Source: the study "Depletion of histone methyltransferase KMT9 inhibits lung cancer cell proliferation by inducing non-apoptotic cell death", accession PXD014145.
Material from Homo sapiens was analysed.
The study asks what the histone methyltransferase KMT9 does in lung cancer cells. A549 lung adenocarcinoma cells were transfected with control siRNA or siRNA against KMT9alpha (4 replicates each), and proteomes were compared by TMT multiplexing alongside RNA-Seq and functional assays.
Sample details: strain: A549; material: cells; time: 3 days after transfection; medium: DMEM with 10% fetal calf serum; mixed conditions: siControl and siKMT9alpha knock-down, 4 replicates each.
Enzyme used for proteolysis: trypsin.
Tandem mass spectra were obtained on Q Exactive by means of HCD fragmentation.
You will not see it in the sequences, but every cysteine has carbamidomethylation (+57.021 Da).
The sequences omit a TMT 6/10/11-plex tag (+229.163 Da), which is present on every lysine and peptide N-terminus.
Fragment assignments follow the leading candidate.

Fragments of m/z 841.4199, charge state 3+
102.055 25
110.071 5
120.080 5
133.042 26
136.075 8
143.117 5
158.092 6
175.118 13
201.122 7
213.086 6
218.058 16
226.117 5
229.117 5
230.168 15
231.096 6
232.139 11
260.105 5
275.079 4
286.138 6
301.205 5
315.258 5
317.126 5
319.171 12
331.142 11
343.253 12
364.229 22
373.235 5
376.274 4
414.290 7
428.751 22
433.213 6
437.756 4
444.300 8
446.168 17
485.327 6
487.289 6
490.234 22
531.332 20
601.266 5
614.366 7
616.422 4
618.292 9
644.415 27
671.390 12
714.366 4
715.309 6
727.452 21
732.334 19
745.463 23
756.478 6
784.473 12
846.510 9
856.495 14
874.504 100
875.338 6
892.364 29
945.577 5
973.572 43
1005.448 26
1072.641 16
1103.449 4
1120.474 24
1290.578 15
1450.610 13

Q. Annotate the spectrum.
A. 175.118: y(1), 232.139: y(2), 319.171: y(3), 433.213: y(4), 490.234: y(5), 618.292: y(6), 732.334: y(7), 892.364: y(8), 1005.448: y(9), 1120.474: y(10), 1290.578: y(12), 1450.610: y(13), 343.253: b(1), 444.300: b(2), 531.332: b(3), 644.415: b(4), 745.463: b(5), 874.504: b(6), 973.572: b(7), 1072.641: b(8), 158.092: y(1)-NH3, 601.266: y(6)-NH3, 715.309: y(7)-NH3, 875.338: y(8)-NH3, 1103.449: y(10)-NH3, 727.452: b(5)-H2O, 856.495: b(6)-H2O, 315.258: a(1), 616.422: a(4), 846.510: a(6), 945.577: a(7), 201.122: internal SL, 213.086: internal TE-H2O, 218.058: internal CG, 229.117: internal EV, 231.096: internal TE, 260.105: internal VC, 275.079: internal CN, 286.138: internal GLD, 317.126: internal VCG, 331.142: internal CGL, 446.168: internal CGLD, 102.055: imm E, 133.042: imm C(cam), 230.168: tag ion

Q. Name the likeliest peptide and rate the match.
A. ITSLTEVVCGLDLCNQGNSGR (99%)

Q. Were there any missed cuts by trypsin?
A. None.

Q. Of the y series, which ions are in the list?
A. y1, y2, y3, y4, y5, y6, y7, y8, y9, y10, y12 and y13.